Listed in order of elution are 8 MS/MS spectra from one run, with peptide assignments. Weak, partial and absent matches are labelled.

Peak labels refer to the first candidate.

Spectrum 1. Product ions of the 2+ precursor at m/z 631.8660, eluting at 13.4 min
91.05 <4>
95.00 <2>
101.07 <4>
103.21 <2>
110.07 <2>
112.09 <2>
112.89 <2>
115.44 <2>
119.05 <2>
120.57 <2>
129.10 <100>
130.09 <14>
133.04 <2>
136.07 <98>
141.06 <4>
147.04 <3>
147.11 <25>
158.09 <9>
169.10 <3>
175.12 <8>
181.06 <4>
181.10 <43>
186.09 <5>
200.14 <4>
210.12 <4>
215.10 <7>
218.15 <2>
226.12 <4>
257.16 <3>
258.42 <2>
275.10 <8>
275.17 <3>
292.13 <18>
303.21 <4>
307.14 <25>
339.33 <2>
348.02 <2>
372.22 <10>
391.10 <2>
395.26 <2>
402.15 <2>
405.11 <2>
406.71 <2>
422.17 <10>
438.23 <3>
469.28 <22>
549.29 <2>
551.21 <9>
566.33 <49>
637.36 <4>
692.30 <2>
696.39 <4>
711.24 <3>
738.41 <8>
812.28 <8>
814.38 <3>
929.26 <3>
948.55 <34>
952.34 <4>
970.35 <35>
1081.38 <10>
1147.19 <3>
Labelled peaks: 147.11 = y1 | 275.17 = y2 | 372.22 = y3 | 469.28 = y4 | 566.33 = y5 | 637.36 = y6 | 738.41 = y7 | 948.55 = y9 | 186.09 = b2 | 696.39 = b7 | 129.10 = y1-H2O | 130.09 = y1-NH3 | 549.29 = y5-NH3 | 158.09 = a2 | 101.07 = Q immonium
Best hit: NAKPLTAPPPQK selected as M+1
Confidence: 0.99

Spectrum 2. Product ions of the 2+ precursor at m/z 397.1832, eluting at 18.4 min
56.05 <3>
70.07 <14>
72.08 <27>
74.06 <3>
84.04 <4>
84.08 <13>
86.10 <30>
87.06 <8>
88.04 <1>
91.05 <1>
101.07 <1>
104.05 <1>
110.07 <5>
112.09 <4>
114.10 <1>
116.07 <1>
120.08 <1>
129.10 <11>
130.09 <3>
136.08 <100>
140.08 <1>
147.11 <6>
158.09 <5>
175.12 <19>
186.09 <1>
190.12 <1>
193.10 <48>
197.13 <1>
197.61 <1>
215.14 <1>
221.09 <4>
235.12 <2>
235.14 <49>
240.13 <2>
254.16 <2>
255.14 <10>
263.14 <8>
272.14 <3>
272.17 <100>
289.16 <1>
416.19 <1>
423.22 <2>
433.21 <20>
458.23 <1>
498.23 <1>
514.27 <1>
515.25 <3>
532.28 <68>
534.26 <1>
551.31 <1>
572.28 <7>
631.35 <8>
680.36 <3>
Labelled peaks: 175.12 = y1 | 272.17 = y2 | 458.23 = y4 | 572.28 = y5 | 221.09 = b2 | 158.09 = y1-NH3 | 254.16 = y2-H2O | 255.14 = y2-NH3 | 193.10 = a2 | 186.09 = internal NA | 70.07 = P immonium | 87.06 = N immonium | 88.04 = D immonium | 112.09 = R-NH3 immonium | 136.08 = Y immonium
Best hit: GYNADPR selected as M+1
Confidence: 0.90

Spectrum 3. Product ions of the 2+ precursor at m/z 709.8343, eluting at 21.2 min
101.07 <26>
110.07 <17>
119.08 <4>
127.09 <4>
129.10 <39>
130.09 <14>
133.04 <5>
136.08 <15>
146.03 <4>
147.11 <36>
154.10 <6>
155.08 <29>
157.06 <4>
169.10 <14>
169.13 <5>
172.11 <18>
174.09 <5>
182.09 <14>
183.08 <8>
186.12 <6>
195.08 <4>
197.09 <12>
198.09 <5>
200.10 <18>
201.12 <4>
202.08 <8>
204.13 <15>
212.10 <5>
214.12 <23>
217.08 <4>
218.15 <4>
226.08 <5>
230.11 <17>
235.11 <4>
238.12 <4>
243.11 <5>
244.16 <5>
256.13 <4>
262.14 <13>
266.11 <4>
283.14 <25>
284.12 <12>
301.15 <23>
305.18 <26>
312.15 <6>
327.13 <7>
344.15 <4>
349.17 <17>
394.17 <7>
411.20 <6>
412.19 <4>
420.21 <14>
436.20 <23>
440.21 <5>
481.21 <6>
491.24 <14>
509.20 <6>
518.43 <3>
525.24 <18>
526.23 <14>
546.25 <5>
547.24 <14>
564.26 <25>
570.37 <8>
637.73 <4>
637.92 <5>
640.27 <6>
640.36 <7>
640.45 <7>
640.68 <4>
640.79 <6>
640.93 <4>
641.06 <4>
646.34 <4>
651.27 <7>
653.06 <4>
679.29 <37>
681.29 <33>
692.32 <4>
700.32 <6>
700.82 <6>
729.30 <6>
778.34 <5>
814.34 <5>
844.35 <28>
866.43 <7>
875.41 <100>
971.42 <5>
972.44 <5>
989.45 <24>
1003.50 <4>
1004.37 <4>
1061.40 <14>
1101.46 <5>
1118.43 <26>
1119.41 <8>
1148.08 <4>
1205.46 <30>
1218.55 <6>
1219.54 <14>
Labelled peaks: 147.11 = y1 | 262.14 = y2 | 349.17 = y3 | 436.20 = y4 | 564.26 = y5 | 679.29 = y6 | 875.41 = y8 | 989.45 = y9 | 1218.55 = y11 | 200.10 = b2 | 301.15 = b3 | 129.10 = y1-H2O | 130.09 = y1-NH3 | 546.25 = y5-H2O | 547.24 = y5-NH3 | 182.09 = b2-H2O | 183.08 = b2-NH3 | 283.14 = b3-H2O | 284.12 = b3-NH3 | 411.20 = b4-H2O | 412.19 = b4-NH3 | 525.24 = b5-H2O | 101.07 = a1 | 172.11 = a2 | 700.32 = prec-H2O 2+ | 700.82 = prec-NH3 2+ | 212.10 = internal NP | 230.11 = internal TQ | 243.11 = internal QN | 312.15 = internal PVD | 344.15 = internal TQN | 440.21 = internal PVDQ
Best hit: QATQNPVDQSSDK selected as M+1
Confidence: 0.99

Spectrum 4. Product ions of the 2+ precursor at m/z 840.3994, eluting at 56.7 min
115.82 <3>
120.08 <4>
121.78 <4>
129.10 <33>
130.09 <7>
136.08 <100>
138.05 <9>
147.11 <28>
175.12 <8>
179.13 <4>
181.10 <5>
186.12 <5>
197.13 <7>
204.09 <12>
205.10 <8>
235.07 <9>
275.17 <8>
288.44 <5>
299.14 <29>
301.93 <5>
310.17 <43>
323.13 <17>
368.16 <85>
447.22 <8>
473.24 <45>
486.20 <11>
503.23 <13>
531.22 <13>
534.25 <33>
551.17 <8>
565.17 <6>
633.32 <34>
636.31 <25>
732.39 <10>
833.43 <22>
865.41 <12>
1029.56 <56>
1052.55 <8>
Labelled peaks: 147.11 = y1 | 275.17 = y3 | 447.22 = y5 | 534.25 = y6 | 633.32 = y7 | 732.39 = y8 | 833.43 = y9 | 1029.56 = y11 | 129.10 = y1-H2O | 130.09 = y1-NH3
Best hit: VSM(ox)SNDPVTVVSGDGAK selected as M+1
Confidence: 0.90
Lower-ranked matches: VSM(ox)SN(deam)DPVTVVSGDGAK (0.10)
Either deamidation, or the instrument picked a heavier isotope.

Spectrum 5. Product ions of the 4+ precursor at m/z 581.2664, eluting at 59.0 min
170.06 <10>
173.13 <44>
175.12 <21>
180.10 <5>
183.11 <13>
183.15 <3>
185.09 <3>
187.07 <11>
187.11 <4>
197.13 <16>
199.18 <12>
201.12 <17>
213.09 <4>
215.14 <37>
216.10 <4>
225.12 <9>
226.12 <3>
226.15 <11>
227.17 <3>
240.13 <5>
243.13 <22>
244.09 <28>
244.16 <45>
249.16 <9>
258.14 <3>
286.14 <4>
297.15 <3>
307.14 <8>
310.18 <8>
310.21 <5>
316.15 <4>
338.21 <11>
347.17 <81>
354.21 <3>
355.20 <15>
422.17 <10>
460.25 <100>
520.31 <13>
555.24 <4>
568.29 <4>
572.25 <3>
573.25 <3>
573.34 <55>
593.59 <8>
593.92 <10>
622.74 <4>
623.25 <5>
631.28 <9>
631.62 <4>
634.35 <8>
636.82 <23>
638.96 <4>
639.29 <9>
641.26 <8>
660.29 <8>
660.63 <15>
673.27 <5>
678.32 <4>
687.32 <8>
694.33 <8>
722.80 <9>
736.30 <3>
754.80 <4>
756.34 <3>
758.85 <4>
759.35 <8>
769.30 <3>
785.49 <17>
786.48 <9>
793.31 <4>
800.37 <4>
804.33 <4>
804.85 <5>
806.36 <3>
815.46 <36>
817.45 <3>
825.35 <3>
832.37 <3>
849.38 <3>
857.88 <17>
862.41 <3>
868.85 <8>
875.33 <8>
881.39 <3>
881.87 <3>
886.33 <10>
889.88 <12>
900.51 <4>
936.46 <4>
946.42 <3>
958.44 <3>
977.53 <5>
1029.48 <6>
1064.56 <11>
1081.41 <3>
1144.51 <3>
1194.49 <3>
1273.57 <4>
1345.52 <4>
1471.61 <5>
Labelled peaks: 244.16 = y2 | 634.35 = y5 | 568.29 = y9 2+ | 636.82 = y10 2+ | 694.33 = y11 2+ | 758.85 = y12 2+ | 832.37 = y13 2+ | 555.24 = y13 3+ | 889.88 = y14 2+ | 593.59 = y14 3+ | 946.42 = y15 2+ | 631.28 = y15 3+ | 660.29 = y16 3+ | 244.09 = b3 | 226.15 = y2-H2O | 354.21 = y3-H2O | 355.20 = y3-NH3 | 800.37 = y13-CH4SO 2+ | 881.39 = y14-NH3 2+ | 216.10 = a3 | 593.92 = y14 3+ iso1 | 660.63 = y16 3+ iso1 | 759.35 = y12 2+ iso1
Best hit: GGEVSLDM(ox)EDHRTEDYVQPK selected as M+1
Confidence: 0.99

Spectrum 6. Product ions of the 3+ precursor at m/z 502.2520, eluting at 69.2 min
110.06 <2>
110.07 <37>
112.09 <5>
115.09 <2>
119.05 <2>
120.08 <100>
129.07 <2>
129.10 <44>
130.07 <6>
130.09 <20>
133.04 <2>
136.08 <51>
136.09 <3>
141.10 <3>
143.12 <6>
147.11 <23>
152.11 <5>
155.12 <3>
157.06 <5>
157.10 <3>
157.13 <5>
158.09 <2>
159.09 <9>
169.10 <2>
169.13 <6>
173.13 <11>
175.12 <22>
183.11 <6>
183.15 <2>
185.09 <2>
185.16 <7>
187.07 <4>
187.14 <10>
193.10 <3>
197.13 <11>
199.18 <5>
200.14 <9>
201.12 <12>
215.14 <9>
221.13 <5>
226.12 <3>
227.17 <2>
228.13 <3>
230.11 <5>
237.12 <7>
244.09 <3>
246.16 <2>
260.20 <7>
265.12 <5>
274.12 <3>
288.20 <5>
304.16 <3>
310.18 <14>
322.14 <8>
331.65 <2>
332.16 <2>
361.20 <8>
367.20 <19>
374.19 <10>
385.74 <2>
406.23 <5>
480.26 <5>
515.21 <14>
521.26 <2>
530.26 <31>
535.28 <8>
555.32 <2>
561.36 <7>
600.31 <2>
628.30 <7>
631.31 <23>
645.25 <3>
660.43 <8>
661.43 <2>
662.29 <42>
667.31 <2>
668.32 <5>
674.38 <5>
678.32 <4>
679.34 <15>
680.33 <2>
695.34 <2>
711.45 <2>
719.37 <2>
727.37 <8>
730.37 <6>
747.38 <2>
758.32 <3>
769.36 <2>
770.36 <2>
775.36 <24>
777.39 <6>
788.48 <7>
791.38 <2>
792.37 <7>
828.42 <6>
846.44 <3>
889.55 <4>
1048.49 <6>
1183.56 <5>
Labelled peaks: 147.11 = y1 | 310.18 = y2 | 367.20 = y3 | 530.26 = y4 | 631.31 = y5 | 730.37 = y6 | 679.34 = y12 2+ | 662.29 = b6 | 331.65 = b6 2+ | 775.36 = b7 | 129.10 = y1-H2O | 130.09 = y1-NH3 | 645.25 = b6-NH3 | 747.38 = a7 | 173.13 = internal VT-CO | 183.11 = internal VT-H2O | 201.12 = internal VT | 237.12 = internal TY-CO | 265.12 = internal TY | 322.14 = internal TYG | 112.09 = R-NH3 immonium | 120.08 = F immonium | 136.08 = Y immonium
Best hit: FGGRD(me)DLVTYGYK
Confidence: 0.30
Lower-ranked matches: FGGRDD(me)LVTYGYK (0.30); FGGR(me)DDLVTYGYK (0.25)
The peaks do not settle the modification site.

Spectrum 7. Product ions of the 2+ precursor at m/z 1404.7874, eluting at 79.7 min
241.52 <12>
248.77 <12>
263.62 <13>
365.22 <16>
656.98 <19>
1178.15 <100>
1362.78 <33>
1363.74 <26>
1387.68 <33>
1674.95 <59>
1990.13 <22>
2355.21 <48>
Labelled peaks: 1362.78 = y13 | 1674.95 = y16 | 1990.13 = y19 | 365.22 = internal PPAV
Best hit: APLATPPAVSVEPSKPAPVVSTTPIQPR selected as M+1
Confidence: 0.60

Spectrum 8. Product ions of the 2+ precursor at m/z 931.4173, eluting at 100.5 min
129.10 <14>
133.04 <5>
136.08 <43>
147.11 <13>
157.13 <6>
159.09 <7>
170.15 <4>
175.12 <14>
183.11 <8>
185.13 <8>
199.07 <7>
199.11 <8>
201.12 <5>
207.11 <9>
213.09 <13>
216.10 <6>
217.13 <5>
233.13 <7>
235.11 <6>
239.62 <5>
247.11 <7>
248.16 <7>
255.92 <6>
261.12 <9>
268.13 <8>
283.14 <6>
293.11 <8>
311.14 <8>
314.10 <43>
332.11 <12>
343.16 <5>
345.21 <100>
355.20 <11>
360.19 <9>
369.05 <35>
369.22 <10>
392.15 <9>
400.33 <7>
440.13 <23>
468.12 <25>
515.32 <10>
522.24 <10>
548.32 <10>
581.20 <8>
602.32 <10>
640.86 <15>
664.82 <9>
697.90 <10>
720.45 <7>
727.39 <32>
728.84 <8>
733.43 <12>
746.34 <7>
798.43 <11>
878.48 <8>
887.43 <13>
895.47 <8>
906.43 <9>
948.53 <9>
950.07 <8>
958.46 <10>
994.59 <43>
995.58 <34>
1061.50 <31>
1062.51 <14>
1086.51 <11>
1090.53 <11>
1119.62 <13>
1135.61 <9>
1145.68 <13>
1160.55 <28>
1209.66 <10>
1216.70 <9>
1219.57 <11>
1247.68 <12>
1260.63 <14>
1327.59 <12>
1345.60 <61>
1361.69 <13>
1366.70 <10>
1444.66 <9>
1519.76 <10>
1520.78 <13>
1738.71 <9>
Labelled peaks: 147.11 = y1 | 248.16 = y2 | 345.21 = y3 | 515.32 = y5 | 727.39 = y7 | 798.43 = y8 | 1090.53 = y10 | 1219.57 = y11 | 332.11 = b3 | 129.10 = y1-H2O | 314.10 = b3-H2O | 136.08 = Y immonium
Best hit: DSEYFEYEAPDGIPTK selected as M+1
Confidence: 0.99

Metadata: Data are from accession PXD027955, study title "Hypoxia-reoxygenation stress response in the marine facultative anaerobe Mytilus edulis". Organism of origin: Mytilus edulis. Conditions of this sample: material: digestive gland mitochondria; extract: phosphoprotein enrichment; treatment: normoxic control. Proteins were digested with trypsin. Data were collected on Q Exactive.